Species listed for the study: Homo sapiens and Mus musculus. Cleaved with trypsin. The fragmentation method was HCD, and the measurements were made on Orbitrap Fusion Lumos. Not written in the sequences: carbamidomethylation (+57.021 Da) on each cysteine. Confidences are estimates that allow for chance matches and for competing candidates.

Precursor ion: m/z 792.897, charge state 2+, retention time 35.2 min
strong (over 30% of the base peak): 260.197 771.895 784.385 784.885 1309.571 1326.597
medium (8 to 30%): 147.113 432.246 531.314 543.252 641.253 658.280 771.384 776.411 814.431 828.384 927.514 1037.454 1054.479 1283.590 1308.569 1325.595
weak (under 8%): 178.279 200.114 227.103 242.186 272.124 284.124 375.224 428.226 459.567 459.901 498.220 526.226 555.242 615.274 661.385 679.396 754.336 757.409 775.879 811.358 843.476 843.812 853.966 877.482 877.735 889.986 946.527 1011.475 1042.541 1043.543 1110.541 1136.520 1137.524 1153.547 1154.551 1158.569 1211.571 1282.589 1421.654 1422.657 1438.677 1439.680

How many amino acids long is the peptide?
14 residues long.

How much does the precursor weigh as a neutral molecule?
By the relation M = (m/z − 1.00728) × 2, M is 1583.779 Da.

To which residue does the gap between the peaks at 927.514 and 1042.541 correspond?
A difference of 115.027 is observed; it matches aspartate (D), residue mass 115.027.

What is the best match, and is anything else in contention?
[Carbamyl]-REVDDLGPEVGDIK - 0.85

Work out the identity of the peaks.
y1 +K 147.113, y2 +I 260.197, y3 +D 375.224, y4 +G 432.246, y5 +V 531.314, y7 +PE 757.409, y8 +G 814.431, y9 +L 927.514, y10 +D 1042.541, b1 +[Carbamyl]-R 200.114, b3 +EV 428.226, b4 +D 543.252, b5 +D 658.280, b7 +LG 828.384, b9 +PE 1054.479, b10 +V 1153.547, b12 +GD 1325.595, b13 +I 1438.677, y2-H2O 242.186, b4-NH3 526.226, b5-NH3 641.253, b6-NH3 754.336, b7-NH3 811.358, b9-NH3 1037.454, b10-NH3 1136.520, b12-NH3 1308.569, b13-NH3 1421.654, parent-NH3²⁺ 784.385, int PE 227.103, int VGD 272.124, int GPE 284.124, int PEVGD 498.220, y10 isotope 1043.543, b10-NH3 isotope 1137.524, b12-NH3 isotope 1309.571, b12 isotope 1326.597

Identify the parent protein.
ATP-dependent RNA helicase DHX15 (DHX15, O43143, Homo sapiens), residues 371 to 384; the same sequence is also encoded elsewhere (other genes: 1).